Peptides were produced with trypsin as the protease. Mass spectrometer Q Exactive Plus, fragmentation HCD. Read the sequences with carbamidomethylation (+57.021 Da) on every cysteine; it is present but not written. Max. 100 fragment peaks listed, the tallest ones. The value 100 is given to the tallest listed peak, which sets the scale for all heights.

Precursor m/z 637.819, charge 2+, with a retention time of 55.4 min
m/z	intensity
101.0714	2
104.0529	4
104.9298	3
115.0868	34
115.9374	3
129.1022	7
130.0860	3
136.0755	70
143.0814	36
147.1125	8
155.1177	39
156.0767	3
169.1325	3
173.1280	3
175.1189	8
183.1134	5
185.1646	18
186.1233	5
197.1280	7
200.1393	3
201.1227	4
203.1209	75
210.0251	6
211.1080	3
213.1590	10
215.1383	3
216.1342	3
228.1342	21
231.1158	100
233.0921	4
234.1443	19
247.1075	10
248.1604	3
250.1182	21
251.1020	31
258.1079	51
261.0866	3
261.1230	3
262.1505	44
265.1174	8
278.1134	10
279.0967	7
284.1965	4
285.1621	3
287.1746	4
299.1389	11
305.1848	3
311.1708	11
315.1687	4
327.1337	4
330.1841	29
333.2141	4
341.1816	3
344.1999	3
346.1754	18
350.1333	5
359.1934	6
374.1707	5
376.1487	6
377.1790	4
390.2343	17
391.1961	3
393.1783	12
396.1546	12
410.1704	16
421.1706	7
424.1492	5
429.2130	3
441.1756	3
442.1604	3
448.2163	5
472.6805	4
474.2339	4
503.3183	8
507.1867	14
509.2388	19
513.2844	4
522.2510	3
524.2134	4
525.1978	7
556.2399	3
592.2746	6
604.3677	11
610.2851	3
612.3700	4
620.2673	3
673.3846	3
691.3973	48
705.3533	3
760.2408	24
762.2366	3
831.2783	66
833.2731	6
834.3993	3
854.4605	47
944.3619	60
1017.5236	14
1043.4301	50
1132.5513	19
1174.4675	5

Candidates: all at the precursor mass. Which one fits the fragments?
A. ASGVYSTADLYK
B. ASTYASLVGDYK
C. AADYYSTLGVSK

The answer is AADYYSTLGVSK, option C. b and y ions matched to peaks: 2 for A, 1 for B and 13 for C.

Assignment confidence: very strong
Peak labels: 115.09 (a_2), 129.10 (y_1-H2O), 130.09 (y_1-NH3), 136.08 (imm(Y)), 143.08 (b_2), 147.11 (y_1), 216.13 (y_2-H2O), 234.14 (y_2), 258.11 (b_3), 333.21 (y_3), 350.13 (int(ADY)), 359.19 (int(STLG)), 390.23 (y_4), 393.18 (a_4), 421.17 (b_4), 442.16 (int(DYY)), 503.32 (y_5), 604.37 (y_6), 673.38 (y_7-H2O), 691.40 (y_7), 854.46 (y_8), 1017.52 (y_9), 1132.55 (y_10)